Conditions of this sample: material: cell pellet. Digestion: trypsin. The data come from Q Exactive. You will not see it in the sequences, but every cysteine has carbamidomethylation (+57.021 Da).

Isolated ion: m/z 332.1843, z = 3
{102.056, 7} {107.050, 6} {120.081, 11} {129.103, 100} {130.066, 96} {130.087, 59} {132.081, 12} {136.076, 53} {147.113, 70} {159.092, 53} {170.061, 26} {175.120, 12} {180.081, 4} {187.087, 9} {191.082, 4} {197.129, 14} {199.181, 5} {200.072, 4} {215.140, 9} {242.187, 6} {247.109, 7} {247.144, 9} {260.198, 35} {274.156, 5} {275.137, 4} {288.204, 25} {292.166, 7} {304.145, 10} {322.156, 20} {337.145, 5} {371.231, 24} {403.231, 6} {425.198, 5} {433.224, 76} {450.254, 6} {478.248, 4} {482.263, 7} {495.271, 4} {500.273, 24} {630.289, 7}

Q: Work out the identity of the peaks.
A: 102.056 -> immonium E; 129.103 -> y1-H2O; 130.087 -> y1-NH3; 136.076 -> immonium Y; 147.113 -> y1; 159.092 -> immonium W; 242.187 -> y2-H2O; 260.198 -> y2; 274.156 -> b2-H2O; 275.137 -> b2-NH3; 292.166 -> b2; 371.231 -> y3-H2O; 450.254 -> a3; 478.248 -> b3; 500.273 -> y4-NH3

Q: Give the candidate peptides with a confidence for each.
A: KYWQELK
Confidence: 95%
Other contenders: none in contention

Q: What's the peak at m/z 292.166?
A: The peak at m/z 292.166 belongs to b2, i.e. the first 2 residues (KY), charge 1+.

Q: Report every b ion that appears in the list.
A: b2 and b3.